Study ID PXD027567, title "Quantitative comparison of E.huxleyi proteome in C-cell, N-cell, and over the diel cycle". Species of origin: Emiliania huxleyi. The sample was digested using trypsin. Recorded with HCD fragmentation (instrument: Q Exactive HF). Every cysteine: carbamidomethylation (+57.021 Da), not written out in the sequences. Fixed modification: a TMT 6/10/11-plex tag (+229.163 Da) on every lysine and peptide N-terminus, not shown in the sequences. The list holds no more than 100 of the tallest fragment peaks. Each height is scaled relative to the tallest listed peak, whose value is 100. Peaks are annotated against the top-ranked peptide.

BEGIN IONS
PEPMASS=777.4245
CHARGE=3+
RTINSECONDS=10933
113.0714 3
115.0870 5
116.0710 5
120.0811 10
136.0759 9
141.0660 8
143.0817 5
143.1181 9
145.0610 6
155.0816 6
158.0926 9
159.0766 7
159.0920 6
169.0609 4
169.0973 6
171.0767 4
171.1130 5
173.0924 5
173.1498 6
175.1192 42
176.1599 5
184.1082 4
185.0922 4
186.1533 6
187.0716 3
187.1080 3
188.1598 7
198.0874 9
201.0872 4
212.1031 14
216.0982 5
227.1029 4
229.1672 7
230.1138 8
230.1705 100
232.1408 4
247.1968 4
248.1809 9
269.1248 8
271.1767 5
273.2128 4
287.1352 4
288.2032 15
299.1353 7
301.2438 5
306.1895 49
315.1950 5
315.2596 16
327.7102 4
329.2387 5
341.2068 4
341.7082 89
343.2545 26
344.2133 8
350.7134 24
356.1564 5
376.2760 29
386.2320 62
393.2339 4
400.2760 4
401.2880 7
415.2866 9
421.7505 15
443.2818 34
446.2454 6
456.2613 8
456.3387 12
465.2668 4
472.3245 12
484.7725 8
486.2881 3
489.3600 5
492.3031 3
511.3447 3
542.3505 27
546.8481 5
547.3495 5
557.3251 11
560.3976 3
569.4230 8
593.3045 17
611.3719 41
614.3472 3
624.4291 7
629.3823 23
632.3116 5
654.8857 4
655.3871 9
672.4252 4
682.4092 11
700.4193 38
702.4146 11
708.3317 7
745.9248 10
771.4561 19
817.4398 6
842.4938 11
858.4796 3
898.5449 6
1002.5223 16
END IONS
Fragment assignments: 175.1192 = y1 | 288.2032 = y2 | 401.2880 = y3 | 472.3245 = y4 | 702.4146 = y6 | 817.4398 = y7 | 1002.5223 = y9 | 344.2133 = b2 | 443.2818 = b3 | 542.3505 = b4 | 629.3823 = b5 | 700.4193 = b6 | 771.4561 = b7 | 842.4938 = b8 | 158.0926 = y1-NH3 | 271.1767 = y2-NH3 | 611.3719 = b5-H2O | 682.4092 = b6-H2O | 415.2866 = a3 | 672.4252 = a6 | 198.0874 = ASG-H2O internal | 212.1031 = SAA-H2O internal | 216.0982 = ASG internal | 230.1138 = SAA internal | 287.1352 = AASG internal | 230.1705 = cleaved tag
Putative peptide: GGVVSAAASGATGIGQDTEALIR (secure)
Modified residues: only the fixed ones; Elemental formula: C95[13C]4H169N28[15N]O35; Mass error: +3.3 ppm; Bond coverage: 14 of 22; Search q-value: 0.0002; Neutral mass: 2329.252 Da; Order taken from the database: G1-G2, S9-I14, G15-Q16, T18-E19